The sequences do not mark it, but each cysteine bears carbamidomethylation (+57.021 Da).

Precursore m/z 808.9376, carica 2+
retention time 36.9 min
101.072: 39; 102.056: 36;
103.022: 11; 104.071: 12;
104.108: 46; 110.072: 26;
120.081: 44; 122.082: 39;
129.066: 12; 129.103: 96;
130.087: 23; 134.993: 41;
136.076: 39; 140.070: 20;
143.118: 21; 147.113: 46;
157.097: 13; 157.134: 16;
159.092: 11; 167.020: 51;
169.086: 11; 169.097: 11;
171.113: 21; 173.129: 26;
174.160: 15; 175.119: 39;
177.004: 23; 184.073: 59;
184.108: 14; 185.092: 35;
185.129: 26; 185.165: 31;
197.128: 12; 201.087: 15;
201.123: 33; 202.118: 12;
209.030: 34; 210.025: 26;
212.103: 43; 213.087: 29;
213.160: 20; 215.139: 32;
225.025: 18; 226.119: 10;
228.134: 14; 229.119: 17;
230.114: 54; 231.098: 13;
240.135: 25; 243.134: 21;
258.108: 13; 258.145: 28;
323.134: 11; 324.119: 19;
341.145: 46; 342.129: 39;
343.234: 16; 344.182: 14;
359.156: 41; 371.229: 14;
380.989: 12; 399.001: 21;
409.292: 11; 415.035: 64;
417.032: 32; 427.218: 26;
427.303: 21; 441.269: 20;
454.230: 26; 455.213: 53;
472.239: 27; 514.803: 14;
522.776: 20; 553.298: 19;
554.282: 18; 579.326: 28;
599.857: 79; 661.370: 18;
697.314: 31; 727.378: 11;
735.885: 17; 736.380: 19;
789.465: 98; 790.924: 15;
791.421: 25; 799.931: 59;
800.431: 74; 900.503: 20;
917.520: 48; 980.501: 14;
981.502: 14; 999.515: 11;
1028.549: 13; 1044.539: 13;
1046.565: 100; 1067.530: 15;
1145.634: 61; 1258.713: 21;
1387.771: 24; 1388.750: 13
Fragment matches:
147.113 y1 +K
579.326 y4 +RFE
789.465 y6 +PI
917.520 y7 +Q
1046.565 y8 +E
1145.634 y9 +V
1258.713 y10 +L
1387.771 y11 +E
230.114 b2 +QT
359.156 b3 +E
472.239 b4 +L
735.885 b12 2+
129.103 y1-H2O
130.087 y1-NH3
258.145 y2-H2O
900.503 y7-NH3
1028.549 y8-H2O
212.103 b2-H2O
213.087 b2-NH3
341.145 b3-H2O
342.129 b3-NH3
454.230 b4-H2O
455.213 b4-NH3
553.298 b5-H2O
554.282 b5-NH3
727.378 b12-NH3 2+
101.072 a1
202.118 a2
799.931 precursor-H2O 2+
800.431 precursor-NH3 2+
185.165 int. LV-CO
201.123 int. VE-CO
213.160 int. LV
215.139 int. EL-CO
226.119 int. QP
229.119 int. VE
231.098 int. TE
243.134 int. EL
258.108 int. EQ
344.182 int. TEL
102.056 immonium E
120.081 immonium F
736.380 b12 2+ isotope
Putative peptide: QTELVEQPIRFEK (very high)
Calculated monoisotopic mass: 1615.8570 Da; Precursor mass error: +2.3 ppm; Explained intensity: 53%; Measured neutral mass: 1615.861 Da; Residues the ladder does not order: Q1-T2, P8-I9, R10-E12

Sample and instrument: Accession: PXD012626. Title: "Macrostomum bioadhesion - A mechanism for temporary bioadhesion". Organism of origin: Macrostomum lignano. Recorded for this sample: strain: DV1. The digest was prepared with trypsin. Measured on Q Exactive (HCD).